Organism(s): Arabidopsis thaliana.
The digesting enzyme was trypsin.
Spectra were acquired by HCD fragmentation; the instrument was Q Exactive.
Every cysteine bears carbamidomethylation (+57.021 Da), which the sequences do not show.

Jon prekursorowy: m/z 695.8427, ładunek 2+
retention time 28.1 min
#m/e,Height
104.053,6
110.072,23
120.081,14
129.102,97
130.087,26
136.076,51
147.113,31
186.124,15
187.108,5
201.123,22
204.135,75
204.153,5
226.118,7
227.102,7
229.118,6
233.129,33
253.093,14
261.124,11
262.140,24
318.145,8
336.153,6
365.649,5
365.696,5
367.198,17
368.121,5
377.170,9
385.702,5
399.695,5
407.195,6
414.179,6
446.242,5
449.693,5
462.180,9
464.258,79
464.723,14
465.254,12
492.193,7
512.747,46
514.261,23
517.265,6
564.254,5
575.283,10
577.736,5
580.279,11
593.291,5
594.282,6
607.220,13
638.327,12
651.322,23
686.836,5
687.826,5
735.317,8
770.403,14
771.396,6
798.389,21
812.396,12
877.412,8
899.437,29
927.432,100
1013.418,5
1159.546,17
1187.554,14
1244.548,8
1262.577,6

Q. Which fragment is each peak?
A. y1 = 147.113 | y2 = 204.135 | y3 = 367.198 | y5 = 593.291 | y7 = 877.412 | y8^2+ = 517.265 | y10^2+ = 638.327 | b2 = 229.118 | b4 = 514.261 | b5 = 651.322 | b6 = 798.389 | b6^2+ = 399.695 | b7 = 927.432 | b8^2+ = 512.747 | b9 = 1187.554 | b9^2+ = 594.282 | y1-H2O = 129.102 | y1-NH3 = 130.087 | y2-H2O = 186.124 | y2-NH3 = 187.108 | y4-H2O = 446.242 | y5-H2O = 575.283 | a2 = 201.123 | a7 = 899.437 | a9 = 1159.546 | precursor-H2O^2+ = 686.836 | int. EP = 227.102 | int. PY-CO = 233.129 | int. PY = 261.124 | int. PYG = 318.145 | int. HFE = 414.179 | Imm-H = 110.072 | Imm-F = 120.081 | Imm-Y = 136.076

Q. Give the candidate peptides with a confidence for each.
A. DLERHFEPYGK
Reliability: 99%
Runners-up: none close

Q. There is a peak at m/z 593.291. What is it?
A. m/z 593.291 is assigned as y5, that is, the last 5 residues (EPYGK), charge 1+.

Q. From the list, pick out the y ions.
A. y1, y2, y3, y5, y7, y8 and y10.